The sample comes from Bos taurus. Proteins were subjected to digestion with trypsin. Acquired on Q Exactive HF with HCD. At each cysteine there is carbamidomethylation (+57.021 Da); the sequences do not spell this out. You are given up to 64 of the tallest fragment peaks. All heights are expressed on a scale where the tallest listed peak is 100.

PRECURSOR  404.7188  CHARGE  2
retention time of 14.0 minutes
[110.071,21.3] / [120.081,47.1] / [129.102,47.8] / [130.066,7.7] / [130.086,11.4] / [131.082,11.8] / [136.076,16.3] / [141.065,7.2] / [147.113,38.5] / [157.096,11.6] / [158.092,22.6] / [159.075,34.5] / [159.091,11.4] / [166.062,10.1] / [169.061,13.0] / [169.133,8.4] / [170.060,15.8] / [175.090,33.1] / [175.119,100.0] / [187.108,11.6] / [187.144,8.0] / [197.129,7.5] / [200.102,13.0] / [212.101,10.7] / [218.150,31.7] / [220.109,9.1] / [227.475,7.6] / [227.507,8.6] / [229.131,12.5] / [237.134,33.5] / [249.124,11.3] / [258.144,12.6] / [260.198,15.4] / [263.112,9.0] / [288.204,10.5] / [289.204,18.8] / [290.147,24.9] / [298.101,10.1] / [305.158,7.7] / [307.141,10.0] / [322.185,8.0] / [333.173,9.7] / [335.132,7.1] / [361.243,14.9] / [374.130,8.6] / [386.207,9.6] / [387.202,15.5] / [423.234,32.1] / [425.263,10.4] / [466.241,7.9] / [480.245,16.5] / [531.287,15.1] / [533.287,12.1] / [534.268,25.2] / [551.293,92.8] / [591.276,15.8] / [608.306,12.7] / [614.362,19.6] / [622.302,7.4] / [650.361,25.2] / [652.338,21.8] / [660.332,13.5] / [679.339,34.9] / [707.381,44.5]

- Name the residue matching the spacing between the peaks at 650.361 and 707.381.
  The match is glycine (G): gap 57.020, residue mass 57.021.

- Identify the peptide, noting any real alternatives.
  TGVQTFR - 99%

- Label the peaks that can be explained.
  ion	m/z
imm(F)	120.081
a2	131.082
b2-H2O	141.065
y1-NH3	158.092
b2	159.075
y1	175.119
b3	258.144
y2-NH3	305.158
y2	322.185
b4	386.207
y3	423.234
y4-H2O	533.287
y4-NH3	534.268
y4	551.293
y5	650.361
y6	707.381

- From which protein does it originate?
  Coatomer subunit alpha (COPA, Q27954), residues 282 to 288.

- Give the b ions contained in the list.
  b2, b3 and b4.

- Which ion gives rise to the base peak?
  Peak at m/z 175.119, assigned y1: the last residue (R), charge 1+.

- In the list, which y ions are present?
  y1, y2, y3, y4, y5 and y6.